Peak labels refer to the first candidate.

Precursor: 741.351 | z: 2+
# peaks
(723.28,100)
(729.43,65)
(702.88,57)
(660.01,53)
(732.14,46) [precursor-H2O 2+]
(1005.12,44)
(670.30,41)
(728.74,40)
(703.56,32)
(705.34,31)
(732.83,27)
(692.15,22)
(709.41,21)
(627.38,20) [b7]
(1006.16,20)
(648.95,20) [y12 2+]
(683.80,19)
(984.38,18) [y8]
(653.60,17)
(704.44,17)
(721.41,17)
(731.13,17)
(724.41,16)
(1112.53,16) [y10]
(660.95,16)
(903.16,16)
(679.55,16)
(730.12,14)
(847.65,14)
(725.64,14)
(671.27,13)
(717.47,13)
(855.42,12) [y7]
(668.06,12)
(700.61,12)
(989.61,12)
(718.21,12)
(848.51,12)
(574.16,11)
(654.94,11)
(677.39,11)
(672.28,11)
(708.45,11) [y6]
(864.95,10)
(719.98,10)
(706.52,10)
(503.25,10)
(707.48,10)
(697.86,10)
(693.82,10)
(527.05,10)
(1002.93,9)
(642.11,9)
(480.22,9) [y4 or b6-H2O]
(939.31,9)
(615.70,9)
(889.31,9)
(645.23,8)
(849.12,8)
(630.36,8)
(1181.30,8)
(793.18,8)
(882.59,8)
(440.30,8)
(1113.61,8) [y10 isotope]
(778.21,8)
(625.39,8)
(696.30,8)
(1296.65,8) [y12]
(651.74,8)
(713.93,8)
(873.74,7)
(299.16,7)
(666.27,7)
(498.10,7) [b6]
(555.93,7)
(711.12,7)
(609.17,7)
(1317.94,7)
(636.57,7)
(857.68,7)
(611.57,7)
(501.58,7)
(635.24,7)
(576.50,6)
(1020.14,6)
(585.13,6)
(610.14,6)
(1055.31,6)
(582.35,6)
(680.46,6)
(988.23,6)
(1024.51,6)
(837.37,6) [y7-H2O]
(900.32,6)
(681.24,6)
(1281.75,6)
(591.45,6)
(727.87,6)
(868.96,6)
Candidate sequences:
* GQALGAEFEVDM(ox)AK, almost certain
Modifications: oxidation on M12
Share of listed intensity explained: 12%
Cleavages seen: 5 of 13
From protein: DUF3700 domain-containing protein (KP509_07G073000, A0A8T2UC41)
Protein positions: 217-230
Protein's organism: Ceratopteris richardii

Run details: The sample material stems from Ceratopteris richardii. Sample conditions: run type: fraction series; material: frond extract; extract: native extract, size exclusion chromatography. The sample was digested using trypsin. Source instrument: Orbitrap Fusion. MS2 resolution: low (0.5 m/z tolerance).